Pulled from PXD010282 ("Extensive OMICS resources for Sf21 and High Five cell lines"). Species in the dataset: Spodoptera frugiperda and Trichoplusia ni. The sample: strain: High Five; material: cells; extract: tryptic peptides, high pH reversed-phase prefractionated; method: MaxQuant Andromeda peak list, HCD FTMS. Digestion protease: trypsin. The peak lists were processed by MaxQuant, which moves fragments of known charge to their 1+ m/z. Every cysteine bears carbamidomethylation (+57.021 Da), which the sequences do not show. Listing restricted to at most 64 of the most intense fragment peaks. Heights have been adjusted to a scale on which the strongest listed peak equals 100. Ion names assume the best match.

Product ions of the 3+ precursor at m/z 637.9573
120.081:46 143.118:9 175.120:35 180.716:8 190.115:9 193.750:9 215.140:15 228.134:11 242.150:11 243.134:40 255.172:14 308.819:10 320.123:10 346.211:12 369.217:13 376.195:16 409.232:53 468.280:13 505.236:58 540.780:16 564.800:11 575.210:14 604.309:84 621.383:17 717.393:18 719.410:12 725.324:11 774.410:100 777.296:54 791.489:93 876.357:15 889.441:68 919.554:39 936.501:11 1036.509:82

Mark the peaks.
imm(F) = 120.081; y1+ = 175.120; int FDG = 320.123; y3+ = 376.195; y4+ = 505.236; b5+ = 575.210; y5+ = 604.309; y6+ = 717.393; y7+ = 774.410; b7+ = 777.296; b8+ = 876.357; y8+ = 889.441; y9+ = 1036.509

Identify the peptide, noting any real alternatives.
CEGIDMAVFDGLVENSR
Posterior probability: 0.99
Competing matches: none

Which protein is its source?
Protein arginine N-methyltransferase 7 (SFRICE_000823, A0A2H1WKU8, Spodoptera frugiperda), residues 534 to 550; the same sequence is also encoded elsewhere (other genes: 1).